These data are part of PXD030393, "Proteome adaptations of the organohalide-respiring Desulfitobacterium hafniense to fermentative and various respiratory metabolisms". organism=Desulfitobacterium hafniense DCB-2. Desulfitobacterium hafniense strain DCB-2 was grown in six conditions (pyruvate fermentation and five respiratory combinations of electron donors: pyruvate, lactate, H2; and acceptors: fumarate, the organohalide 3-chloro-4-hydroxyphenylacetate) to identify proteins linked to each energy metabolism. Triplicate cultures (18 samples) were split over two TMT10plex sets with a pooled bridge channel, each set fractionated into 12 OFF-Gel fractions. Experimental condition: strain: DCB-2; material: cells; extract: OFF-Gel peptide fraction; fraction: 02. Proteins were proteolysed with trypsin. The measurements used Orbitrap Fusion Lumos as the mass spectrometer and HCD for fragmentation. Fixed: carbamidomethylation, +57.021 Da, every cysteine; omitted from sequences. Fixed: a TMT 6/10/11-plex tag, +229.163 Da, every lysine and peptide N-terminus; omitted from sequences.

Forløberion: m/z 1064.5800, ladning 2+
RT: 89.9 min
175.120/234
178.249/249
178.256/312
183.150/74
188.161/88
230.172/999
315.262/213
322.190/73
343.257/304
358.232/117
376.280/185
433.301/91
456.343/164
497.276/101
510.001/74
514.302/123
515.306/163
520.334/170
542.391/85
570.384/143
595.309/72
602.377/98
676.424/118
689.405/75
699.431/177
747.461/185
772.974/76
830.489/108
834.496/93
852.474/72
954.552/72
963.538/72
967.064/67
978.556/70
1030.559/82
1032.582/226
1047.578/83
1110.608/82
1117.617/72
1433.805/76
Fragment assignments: 376.280 is y(1) | 433.301 is y(2) | 520.334 is y(3) | 676.424 is y(5) | 747.461 is y(6) | 834.496 is y(7) | 963.538 is y(8) | 1110.608 is y(9) | 343.257 is b(1) | 456.343 is b(2) | 570.384 is b(3) | 699.431 is b(4) | 602.377 is y(4)-NH3 | 954.552 is b(7)-CH4SO | 315.262 is a(1) | 542.391 is a(3) | 1032.582 is precursor-CH4SO++ | 230.172 is whole tag
Likeliest peptide: ILNEM[+15.9949]ATFESAGVSGK
Match probability: 99%
Competing matches: none
Elemental formula: C87[13C]8H156N20[15N]2O30S; Explained intensity: 59%; Cleavages seen: 12 of 15; Protein: Nicotinate-nucleotide--dimethylbenzimidazole phosphoribosyltransferase (cobT, B8G2F3)